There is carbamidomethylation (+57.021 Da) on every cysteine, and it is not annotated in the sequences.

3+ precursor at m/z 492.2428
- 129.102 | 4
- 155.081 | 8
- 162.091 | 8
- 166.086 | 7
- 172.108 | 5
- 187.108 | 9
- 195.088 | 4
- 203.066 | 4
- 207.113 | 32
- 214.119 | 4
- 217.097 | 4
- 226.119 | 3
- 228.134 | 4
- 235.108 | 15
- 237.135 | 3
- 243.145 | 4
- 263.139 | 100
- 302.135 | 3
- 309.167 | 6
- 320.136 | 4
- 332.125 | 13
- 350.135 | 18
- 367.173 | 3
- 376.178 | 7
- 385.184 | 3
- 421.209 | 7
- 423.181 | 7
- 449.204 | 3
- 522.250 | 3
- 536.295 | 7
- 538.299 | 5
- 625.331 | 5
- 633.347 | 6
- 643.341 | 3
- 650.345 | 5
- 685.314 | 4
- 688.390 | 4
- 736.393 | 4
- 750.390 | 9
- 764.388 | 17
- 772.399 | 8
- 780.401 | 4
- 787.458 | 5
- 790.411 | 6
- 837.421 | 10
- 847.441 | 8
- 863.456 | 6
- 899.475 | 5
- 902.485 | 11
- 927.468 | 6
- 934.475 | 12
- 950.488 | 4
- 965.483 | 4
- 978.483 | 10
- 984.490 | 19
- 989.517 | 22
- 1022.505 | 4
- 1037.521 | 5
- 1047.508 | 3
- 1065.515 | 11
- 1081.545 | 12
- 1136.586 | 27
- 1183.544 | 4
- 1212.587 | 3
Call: FSDVNKVHGPMPF 0.99
Modified residues: none; Formula: C68H99N17O18S; Calculated monoisotopic mass: 1473.7075 Da; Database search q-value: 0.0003; Taxon: Caenorhabditis elegans; Measured neutral mass: 1473.707 Da
Labelled peaks:
166.086,y1
263.139,y2
685.314,y6
235.108,b2
350.135,b3
449.204,b4
790.411,b7
927.468,b8
984.490,b9
1081.545,b10
1212.587,b11
217.097,b2-H2O
332.125,b3-H2O
772.399,b7-H2O
207.113,a2
421.209,a4
899.475,a8
155.081,internal GP
195.088,internal HG
203.066,internal SD
214.119,internal VN
237.135,internal VH
243.145,internal NK
302.135,internal SDV
423.181,internal HGPM

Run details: The sample analysed here came from Caenorhabditis elegans. Conditions of this sample: strain: syp-4::ha(ie29); gfp::cosa-1(meIs8); genotype: HA-tagged SYP-4, GFP-tagged COSA-1; material: meiotic nuclei from germline; time: young adult (48 hours after L1); medium: peptone-enriched nematode growth medium with E. coli OP50; treatment: bait: anti-HA antibody (SYP-4::HA); extract: anti-HA immunoprecipitation, in-gel digestion. The protease here was chymotrypsin.